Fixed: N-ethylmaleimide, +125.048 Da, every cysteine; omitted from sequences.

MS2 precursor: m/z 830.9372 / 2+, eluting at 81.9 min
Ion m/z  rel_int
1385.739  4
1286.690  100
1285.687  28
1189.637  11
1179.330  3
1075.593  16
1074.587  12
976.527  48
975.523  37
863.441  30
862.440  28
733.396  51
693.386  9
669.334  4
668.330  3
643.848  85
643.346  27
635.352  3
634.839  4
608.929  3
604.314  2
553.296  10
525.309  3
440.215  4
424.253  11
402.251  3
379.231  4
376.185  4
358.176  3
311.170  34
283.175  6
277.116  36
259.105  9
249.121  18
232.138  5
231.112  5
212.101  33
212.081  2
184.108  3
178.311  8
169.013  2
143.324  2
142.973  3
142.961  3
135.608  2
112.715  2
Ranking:
1. EFVPNVIEPSFGIGR (confident, 99%)
Modifications: none
Chemical formula: C77H117N19O22
Monoisotopic mass: 1659.8621 Da
Mass error: -1.3 ppm
Intensity explained: 48%
Backbone bonds with an ion: 7 of 14
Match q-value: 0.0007
Measured neutral mass: 1659.860 Da
Residues the ladder does not order: E1-F2, P4-N5, P9-I13, G14-R15
Peak annotations: y2+ 232.138 | a2+ 249.121 | b2-H2O+ 259.105 | b2+ 277.116 | int VPN 311.170 | b3-H2O+ 358.176 | b3+ 376.185 | int PNVI 424.253 | int PNVIE 553.296 | y12-NH3++ 634.839 | y12++ 643.346 | y7+ 733.396 | y8+ 862.440 | y8+ isotope 863.441 | y9+ 975.523 | y10+ 1074.587 | y12+ 1285.687

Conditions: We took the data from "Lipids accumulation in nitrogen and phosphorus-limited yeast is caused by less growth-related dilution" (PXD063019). The study covers Yarrowia lipolytica and Rhodotorula toruloides. Conditions of this sample: strain: IFO0880; material: cells; method: label-free data-dependent acquisition, Orbitrap Fusion Lumos. Proteins were cut into peptides with trypsin. How were the ions fragmented? By HCD.